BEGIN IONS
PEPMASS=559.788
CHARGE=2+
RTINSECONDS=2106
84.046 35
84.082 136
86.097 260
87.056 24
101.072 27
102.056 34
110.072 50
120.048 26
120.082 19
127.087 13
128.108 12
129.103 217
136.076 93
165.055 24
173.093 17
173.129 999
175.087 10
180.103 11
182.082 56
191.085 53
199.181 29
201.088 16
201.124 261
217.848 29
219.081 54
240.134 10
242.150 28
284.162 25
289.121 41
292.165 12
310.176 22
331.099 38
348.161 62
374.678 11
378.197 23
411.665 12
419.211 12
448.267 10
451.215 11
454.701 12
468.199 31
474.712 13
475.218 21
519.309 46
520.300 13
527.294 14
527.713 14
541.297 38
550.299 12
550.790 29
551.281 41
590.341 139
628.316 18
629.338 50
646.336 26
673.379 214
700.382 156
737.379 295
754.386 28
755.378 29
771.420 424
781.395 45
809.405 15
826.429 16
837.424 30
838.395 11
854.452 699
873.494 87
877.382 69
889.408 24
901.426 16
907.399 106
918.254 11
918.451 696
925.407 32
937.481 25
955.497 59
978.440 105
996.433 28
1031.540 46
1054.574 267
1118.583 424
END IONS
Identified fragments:
182.082 → y1 +Y
310.176 → y2 +K
629.338 → y4 +RY
700.382 → y5 +A
771.420 → y6 +A
918.451 → y7 +M[+15.9949]
1031.540 → y8 +I
201.124 → b2 +SI
348.161 → b3 +M[+15.9949]
646.336 → b6 +AAR
809.405 → b7 +Y
937.481 → b8 +K
292.165 → y2-H2O
754.386 → y6-NH3
854.452 → y7-CH4SO
901.426 → y7-NH3
451.215 → y7-NH3++
284.162 → b3-CH4SO
628.316 → b6-H2O
873.494 → b8-CH4SO
173.129 → a2
550.790 → precursor-H2O++
551.281 → precursor-NH3++
191.085 → internal M[+15.9949]A-CO
219.081 → internal M[+15.9949]A
448.267 → internal RYK
519.309 → internal ARYK
84.082 → imm(K-NH3)
86.097 → imm(L/I)
136.076 → imm(Y)
Matches:
1. SIM[+15.9949]AARYKY (99%)
Monoisotopic mass: 1117.5590 Da
Cleavages seen: 8 of 8
Order not fixed by the main ion series: none

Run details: The sample analysed here came from Homo sapiens. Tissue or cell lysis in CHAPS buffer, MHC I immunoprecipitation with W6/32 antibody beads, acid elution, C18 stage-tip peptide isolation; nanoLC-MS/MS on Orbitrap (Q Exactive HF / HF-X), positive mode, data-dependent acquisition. Sample conditions: extract: MHC class I immunoprecipitated peptides. Digestion protocol: none (no protease).